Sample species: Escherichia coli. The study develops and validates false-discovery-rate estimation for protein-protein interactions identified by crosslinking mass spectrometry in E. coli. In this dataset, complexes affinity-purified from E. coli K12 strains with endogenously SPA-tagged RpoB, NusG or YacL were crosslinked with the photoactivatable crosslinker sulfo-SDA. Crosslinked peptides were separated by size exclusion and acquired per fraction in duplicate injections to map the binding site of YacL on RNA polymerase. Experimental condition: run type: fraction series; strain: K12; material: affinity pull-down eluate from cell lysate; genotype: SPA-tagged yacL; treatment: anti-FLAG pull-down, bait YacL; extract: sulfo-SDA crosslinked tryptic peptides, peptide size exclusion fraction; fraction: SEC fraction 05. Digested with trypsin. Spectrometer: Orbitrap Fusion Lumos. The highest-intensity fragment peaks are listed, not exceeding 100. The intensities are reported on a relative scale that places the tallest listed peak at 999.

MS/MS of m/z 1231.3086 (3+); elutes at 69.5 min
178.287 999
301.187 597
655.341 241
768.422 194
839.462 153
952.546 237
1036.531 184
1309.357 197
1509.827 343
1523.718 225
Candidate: AAEGAAAIIAIGSC(+57.02)SAWGGVAAAGVNPTGAVSLQEVLPGK
Probability correct: 0.60
Alternative assignments: other (0.40)
Fragment annotation: 301.187 (y3+) | 1509.827 (y15+) | 655.341 (b8+) | 768.422 (b9+) | 839.462 (b10+) | 952.546 (b11+)